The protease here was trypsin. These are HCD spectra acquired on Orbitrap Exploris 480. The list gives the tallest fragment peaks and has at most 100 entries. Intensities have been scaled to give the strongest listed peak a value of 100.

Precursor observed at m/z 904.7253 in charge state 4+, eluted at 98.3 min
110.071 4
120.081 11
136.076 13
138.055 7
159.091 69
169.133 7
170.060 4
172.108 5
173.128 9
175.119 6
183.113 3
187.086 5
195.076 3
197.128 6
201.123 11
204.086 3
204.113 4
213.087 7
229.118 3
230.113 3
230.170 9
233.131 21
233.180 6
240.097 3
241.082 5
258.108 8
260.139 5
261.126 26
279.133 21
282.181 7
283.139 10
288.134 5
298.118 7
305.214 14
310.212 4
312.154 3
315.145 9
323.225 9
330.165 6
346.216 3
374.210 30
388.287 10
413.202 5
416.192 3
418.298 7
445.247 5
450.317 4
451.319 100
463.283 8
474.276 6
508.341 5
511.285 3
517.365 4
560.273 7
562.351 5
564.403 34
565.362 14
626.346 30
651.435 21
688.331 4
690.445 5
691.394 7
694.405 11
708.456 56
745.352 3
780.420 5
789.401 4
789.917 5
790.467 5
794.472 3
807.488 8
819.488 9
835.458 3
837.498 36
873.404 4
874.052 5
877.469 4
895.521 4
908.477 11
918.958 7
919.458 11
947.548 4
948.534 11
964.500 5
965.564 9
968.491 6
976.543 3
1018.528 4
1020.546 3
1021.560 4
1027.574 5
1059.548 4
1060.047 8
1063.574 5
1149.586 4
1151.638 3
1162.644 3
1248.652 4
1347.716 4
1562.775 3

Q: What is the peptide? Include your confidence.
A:
1) M[+15.9949]LLADQGQSWK[+304.2071]EEVVTVETWQEGSLK[+304.2071] - confident

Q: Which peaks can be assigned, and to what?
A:
y1: 451.32
y2: 564.40
y3: 651.44
y4: 708.46
y5: 837.50
y6: 965.56
y7: 1151.64
b2: 261.13
b3: 374.21
b4: 445.25
b5: 560.27
b6: 688.33
b7: 745.35
b8: 873.40
b11++: 789.92
b13++: 918.96
b14++: 968.49
y4-H2O: 690.45
y5-H2O: 819.49
y6-H2O: 947.55
y6-NH3: 948.53
y6-H2O++: 474.28
b2-CH4SO: 197.13
b3-CH4SO: 310.21
b16-H2O++: 1059.55
b16-NH3++: 1060.05
a2: 233.13
a3: 346.22
internal VT-CO: 173.13
internal VT-H2O: 183.11
internal VT: 201.12
internal EV: 229.12
internal QE-CO: 230.11
internal QE-H2O: 240.10
internal QE: 258.11
internal TW-CO: 260.14
internal TW: 288.13
internal TVE-H2O: 312.15
internal WQ: 315.15
internal TVE: 330.17
internal TWQ: 416.19
internal K[+304.2071]E: 562.35
internal K[+304.2071]EE: 691.39
internal K[+304.2071]EEV: 790.47
internal SWK[+304.2071]E: 835.46
internal WK[+304.2071]EE: 877.47
immonium W: 159.09
tag ion: 305.21
b13++ 13C: 919.46